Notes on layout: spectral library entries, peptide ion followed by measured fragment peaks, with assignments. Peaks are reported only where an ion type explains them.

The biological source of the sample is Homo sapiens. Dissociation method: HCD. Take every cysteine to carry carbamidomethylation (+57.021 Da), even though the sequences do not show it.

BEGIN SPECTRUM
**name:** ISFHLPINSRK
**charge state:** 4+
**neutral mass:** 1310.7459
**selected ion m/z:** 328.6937
质荷比,相对强度,归属
110.072,537,immonium H
120.081,230,immonium F
129.102,108,y1-H2O+
130.086,111,y1-NH3+
147.113,73,y1+
223.157,345,int HL-CO
251.150,403,int HL
285.135,119,int FH
322.194,215,y8+++
354.156,170,int SFH-H2O
357.716,328,y6++
371.217,63,y9+++
372.167,431,int SFH
390.246,217,y3+
398.219,81,int FHL
400.228,140,y10+++
414.258,130,y7++
457.256,102,a4+
482.788,129,y8++
485.251,335,b4+
487.263,260,y4-NH3+
504.289,999,y4+
617.373,209,y5+
697.399,63,y6-NH3+
714.426,539,y6+
END SPECTRUM
Confidence: 0.99